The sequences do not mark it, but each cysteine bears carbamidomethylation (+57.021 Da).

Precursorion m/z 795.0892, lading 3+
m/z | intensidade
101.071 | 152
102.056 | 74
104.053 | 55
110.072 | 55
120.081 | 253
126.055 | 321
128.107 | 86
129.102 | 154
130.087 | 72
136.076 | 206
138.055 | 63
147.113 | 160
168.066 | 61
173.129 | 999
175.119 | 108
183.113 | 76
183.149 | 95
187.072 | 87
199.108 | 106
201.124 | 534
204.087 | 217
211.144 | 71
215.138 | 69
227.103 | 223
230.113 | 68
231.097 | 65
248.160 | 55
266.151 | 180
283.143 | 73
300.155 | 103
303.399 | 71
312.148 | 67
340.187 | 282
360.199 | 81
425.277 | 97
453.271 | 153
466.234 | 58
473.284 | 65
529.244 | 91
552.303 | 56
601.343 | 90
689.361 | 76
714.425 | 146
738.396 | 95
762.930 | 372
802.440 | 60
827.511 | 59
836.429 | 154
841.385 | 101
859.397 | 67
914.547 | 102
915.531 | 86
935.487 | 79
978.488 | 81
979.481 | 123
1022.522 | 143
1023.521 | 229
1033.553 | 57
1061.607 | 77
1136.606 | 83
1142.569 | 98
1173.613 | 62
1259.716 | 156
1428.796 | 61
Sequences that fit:
1) QTTPMTAQPPAPTFSLLQIGQR, secure, 99%
Elemental formula: C105H171N29O32S
Mass error: +3.9 ppm
Share of listed intensity explained: 27%
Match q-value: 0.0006
Protein match: Calcium-activated chloride channel regulator 1 (Clca1, Q9D7Z6)
Position in protein: 285-306
Taxon: Mus musculus
Fragment matches: {"101.07": "a1", "104.05": "immonium M", "120.08": "immonium F", "175.12": "y1", "230.11": "b2", "266.15": "PPA internal", "300.16": "TTP internal", "360.20": "y3", "473.28": "y4", "529.24": "PMTAQ internal", "601.34": "y5", "714.43": "y6", "762.93": "y14++", "827.51": "y7", "841.39": "b8-H2O", "859.40": "b8", "914.55": "y8", "1061.61": "y9", "1259.72": "y11"}
Probable second peptide in the scan: IPELLSVGVVDSMTK, 2+, precursor 794.44. Ions: y1 147.11, b2 211.14, y2 248.16, b3 340.19, b4 453.27, y4 466.23, y9 935.49, y10 1022.52

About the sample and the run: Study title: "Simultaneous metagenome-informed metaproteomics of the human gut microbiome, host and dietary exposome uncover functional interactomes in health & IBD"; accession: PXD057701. The study covers Homo sapiens and Mus musculus. enzyme=trypsin. The spectra were recorded with HCD fragmentation.